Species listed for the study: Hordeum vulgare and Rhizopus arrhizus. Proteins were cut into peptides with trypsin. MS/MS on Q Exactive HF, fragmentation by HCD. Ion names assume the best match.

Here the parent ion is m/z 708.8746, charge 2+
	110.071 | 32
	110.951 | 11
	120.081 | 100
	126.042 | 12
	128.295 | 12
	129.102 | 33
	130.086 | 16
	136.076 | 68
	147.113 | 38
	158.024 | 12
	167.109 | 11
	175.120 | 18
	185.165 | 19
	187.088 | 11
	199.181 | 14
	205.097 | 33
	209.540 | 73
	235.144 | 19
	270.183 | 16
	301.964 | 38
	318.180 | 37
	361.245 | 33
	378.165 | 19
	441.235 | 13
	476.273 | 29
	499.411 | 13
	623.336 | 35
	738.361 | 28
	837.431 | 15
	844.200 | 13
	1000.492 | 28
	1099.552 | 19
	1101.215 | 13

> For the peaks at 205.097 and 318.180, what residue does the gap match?
The step is 113.083; leucine or isoleucine (L/I) has residue mass 113.084 and matches it.

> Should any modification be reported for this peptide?
Yes. Mods: deamidation on N9.

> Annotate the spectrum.
120.081: F immonium, 136.076: Y immonium, 147.113: y1+, 318.180: b3+, 623.336: y5+, 205.097: b2+, 129.102: y1-H2O+, 361.245: y3+, 476.273: y4+, 1000.492: y8+, 738.361: y6+, 378.165: internal YVD, 1099.552: y9+, 130.086: y1-NH3+, 837.431: y7+, 187.088: b2-H2O+

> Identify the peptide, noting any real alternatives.
FGIVYVDFN[+0.9840]TLK [98%]

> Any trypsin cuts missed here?
No, none.

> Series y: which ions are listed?
y1, y3, y4, y5, y6, y7, y8 and y9.

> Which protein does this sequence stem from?
4-hydroxy-7-methoxy-3-oxo-3,4-dihydro-2H-1,4-benzoxazin-2-yl glucosidebeta-D-glucosidase (LOC123424957, A0A8I6WH69, Hordeum vulgare), residues 479 to 490; the same sequence is also encoded elsewhere (other genes: 1).

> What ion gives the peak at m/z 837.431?
The identity of the m/z 837.431 peak is y7+: the last 7 residues (VDFNTLK), charge 1+.